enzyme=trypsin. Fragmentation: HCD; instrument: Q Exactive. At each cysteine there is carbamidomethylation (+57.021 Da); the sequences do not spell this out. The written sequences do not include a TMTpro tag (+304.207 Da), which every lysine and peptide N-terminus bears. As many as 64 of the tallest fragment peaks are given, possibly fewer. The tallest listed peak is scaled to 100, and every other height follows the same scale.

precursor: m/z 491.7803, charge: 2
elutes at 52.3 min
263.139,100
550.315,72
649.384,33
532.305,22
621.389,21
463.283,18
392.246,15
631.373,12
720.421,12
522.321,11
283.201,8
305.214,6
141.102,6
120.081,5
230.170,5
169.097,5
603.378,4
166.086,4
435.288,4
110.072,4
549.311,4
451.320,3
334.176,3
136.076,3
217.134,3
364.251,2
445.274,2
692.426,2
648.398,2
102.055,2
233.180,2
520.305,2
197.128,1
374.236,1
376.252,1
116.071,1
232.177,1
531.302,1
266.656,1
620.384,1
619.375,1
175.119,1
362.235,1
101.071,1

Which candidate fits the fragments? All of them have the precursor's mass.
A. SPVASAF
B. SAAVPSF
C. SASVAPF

C fits best. The matched b and y ions number 2 for A, 3 for B and 8 for C.

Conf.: 99%
Peak annotations: 263.139 = y2+ | 550.315 = b3+ | 649.384 = b4+ | 532.305 = b3-H2O+ | 621.389 = a4+ | 463.283 = b2+ | 392.246 = b1+ | 631.373 = b4-H2O+ | 720.421 = b5+ | 522.321 = a3+ | 305.214 = cleaved tag | 141.102 = internal-AP-CO | 120.081 = imm. F | 169.097 = internal-AP | 166.086 = y1+ | 435.288 = a2+ | 334.176 = y3+ | 364.251 = a1+ | 445.274 = b2-H2O+ | 692.426 = a5+